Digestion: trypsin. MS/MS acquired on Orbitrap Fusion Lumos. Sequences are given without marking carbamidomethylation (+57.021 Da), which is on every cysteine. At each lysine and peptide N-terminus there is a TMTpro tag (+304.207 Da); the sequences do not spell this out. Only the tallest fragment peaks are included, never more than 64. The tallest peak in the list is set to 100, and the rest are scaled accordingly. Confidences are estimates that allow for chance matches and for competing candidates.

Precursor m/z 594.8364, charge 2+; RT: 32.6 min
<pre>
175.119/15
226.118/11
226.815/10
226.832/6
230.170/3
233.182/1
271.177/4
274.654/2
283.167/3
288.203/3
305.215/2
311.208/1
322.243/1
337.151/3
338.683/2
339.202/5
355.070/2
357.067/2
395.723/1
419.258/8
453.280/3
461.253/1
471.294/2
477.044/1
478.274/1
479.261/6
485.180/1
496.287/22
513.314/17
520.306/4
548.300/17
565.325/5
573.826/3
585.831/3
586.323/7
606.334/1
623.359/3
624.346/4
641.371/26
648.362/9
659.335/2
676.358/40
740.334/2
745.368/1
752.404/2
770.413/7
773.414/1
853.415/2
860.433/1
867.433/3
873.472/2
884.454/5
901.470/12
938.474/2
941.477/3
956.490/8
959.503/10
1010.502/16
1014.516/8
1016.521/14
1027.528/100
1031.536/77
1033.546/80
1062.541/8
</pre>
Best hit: NEQPQIR
Estimated confidence: 0.99
Modifications: only the fixed ones | Chemical formula: C44[13C]7H86N14[15N]2O16 | Matched intensity: 34%
Annotation:
<pre>
175.119/15 [y1]
226.118/11 [?]
226.815/10 [?]
226.832/6 [?]
230.170/3 [?]
233.182/1 [?]
271.177/4 [y2-NH3]
274.654/2 [?]
283.167/3 [?]
288.203/3 [y2]
305.215/2 [tag ion]
311.208/1 [?]
322.243/1 [?]
337.151/3 [?]
338.683/2 [?]
339.202/5 [PQI internal]
355.070/2 [?]
357.067/2 [?]
395.723/1 [?]
419.258/8 [b1]
453.280/3 [?]
461.253/1 [?]
471.294/2 [?]
477.044/1 [?]
478.274/1 [?]
479.261/6 [?]
485.180/1 [?]
496.287/22 [y4-NH3]
513.314/17 [y4]
520.306/4 [a2]
548.300/17 [b2]
565.325/5 [?]
573.826/3 [?]
585.831/3 [precursor-H2O^2]
586.323/7 [precursor-NH3^2]
606.334/1 [?]
623.359/3 [?]
624.346/4 [y5-NH3]
641.371/26 [y5]
648.362/9 [a3]
659.335/2 [b3-NH3]
676.358/40 [b3]
740.334/2 [?]
745.368/1 [?]
752.404/2 [y6-H2O]
770.413/7 [y6]
773.414/1 [b4]
853.415/2 [?]
860.433/1 [?]
867.433/3 [?]
873.472/2 [a5]
884.454/5 [?]
901.470/12 [b5]
938.474/2 [?]
941.477/3 [?]
956.490/8 [?]
959.503/10 [?]
1010.502/16 [?]
1014.516/8 [?]
1016.521/14 [?]
1027.528/100 [?]
1031.536/77 [?]
1033.546/80 [?]
1062.541/8 [?]
</pre>